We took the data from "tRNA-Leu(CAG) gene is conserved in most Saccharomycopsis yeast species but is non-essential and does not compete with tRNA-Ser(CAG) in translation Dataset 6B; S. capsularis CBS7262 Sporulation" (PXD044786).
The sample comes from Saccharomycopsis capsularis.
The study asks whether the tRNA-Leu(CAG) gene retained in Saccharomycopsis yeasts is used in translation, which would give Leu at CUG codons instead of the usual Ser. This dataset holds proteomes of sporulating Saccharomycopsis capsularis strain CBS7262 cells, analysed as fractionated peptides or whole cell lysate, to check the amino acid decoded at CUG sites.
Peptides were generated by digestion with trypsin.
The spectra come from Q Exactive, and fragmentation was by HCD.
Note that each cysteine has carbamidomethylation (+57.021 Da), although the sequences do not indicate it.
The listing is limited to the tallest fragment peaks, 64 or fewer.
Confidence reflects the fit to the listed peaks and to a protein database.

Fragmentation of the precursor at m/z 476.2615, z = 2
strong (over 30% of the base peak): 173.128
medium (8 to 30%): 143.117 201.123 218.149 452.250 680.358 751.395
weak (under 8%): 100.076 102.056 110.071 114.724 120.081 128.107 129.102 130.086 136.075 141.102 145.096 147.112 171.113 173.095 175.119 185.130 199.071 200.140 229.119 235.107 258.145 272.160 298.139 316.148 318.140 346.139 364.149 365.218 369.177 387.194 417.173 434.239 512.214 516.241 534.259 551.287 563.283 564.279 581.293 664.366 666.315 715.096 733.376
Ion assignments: 147.112: y1 +K, 218.149: y2 +A, 365.218: y3 +F, 452.250: y4 +S, 581.293: y5 +E, 680.358: y6 +V, 751.395: y7 +A, 201.123: b2 +SL, 272.160: b3 +A, 129.102: y1-H2O, 130.086: y1-NH3, 200.140: y2-H2O, 434.239: y4-H2O, 563.283: y5-H2O, 173.128: a2, 143.117: AV-CO internal, 171.113: AV internal, 185.130: LA internal, 229.119: VE internal, 235.107: SF internal, 298.139: VES-H2O internal, 316.148: VES internal, 346.139: ESF-H2O internal, 364.149: ESF internal, 102.056: immonium E, 120.081: immonium F
Sequences that fit:
1. SLAVESFAK, 99%
Modifications: none | Chemical formula: C43H70N10O14 | Share of listed intensity explained: 86% | Bond coverage: 7 of 8 | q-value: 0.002 | Source protein: CCT-beta (DASC09_006810, A0AAV5QFC1) | Residues whose order the peaks leave open: S1-L2